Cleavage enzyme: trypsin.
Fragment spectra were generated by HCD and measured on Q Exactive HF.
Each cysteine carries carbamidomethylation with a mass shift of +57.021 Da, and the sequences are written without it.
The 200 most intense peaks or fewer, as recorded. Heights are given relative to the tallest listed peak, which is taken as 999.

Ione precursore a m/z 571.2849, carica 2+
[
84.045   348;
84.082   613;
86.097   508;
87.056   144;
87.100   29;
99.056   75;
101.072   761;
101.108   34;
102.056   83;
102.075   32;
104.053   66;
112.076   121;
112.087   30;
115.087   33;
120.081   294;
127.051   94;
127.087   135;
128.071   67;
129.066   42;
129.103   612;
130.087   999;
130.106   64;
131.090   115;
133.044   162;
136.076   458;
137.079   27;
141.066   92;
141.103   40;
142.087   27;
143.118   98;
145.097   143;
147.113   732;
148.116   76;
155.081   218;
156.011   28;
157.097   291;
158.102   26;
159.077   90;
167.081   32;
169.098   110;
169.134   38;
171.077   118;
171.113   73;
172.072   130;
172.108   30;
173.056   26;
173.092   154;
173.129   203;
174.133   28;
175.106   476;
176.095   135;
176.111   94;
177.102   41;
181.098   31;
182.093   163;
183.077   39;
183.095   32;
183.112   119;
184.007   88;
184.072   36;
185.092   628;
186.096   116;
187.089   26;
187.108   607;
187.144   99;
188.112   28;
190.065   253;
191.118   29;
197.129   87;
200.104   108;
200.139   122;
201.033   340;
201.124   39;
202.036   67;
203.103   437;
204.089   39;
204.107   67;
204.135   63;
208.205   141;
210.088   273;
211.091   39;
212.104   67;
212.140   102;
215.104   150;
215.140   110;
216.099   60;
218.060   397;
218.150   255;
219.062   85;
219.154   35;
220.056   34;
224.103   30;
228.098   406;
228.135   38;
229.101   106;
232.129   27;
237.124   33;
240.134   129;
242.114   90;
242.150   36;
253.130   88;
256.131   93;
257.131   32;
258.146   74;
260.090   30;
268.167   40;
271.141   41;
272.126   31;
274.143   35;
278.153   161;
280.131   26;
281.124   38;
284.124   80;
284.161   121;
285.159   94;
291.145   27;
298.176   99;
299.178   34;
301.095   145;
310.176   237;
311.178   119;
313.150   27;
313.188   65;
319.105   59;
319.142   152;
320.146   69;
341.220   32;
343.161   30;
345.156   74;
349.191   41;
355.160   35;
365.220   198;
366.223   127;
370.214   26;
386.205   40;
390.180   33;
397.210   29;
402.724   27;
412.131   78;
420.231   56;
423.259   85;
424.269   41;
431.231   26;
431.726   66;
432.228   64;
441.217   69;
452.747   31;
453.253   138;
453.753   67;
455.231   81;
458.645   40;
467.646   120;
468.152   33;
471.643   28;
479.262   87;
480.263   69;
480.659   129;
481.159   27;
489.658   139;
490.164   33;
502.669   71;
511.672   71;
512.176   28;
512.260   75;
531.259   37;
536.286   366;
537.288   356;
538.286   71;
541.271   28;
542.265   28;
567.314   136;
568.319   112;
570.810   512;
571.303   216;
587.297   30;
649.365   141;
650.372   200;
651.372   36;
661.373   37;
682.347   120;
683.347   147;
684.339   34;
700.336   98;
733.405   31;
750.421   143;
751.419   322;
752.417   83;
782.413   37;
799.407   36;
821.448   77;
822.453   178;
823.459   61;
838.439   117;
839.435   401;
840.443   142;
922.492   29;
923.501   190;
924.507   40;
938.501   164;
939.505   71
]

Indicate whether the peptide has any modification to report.
No.

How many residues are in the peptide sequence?
10 residues.

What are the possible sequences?
DVQVSTAYMK, 0.99

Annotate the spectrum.
y1 147.113, y2 278.153, y3 441.217, y4 512.260, y6 700.336, y7 799.407, b2 215.104, b3 343.161, y1-H2O 129.103, y1-NH3 130.087, y8-H2O++ 455.231, a2 187.108, Imm-Q-NH3 84.045, Imm-K-NH3 84.082, Imm-Q 101.072, Imm-K 101.108, Imm-M 104.053, Imm-Y 136.076, Imm-Q 13C 102.075, y1-H2O 13C 130.106, y1-NH3 13C 131.090, Imm-Y 13C 137.079, y1 13C 148.116, a2 13C 188.112
Likely co-fragmented peptide: GCTATLGNFAK (2+, m/z 570.28): b2 218.060, y2 218.150, b3 319.105, y3 365.220, y4 479.262, y5 536.286, y6 649.365, y7 750.421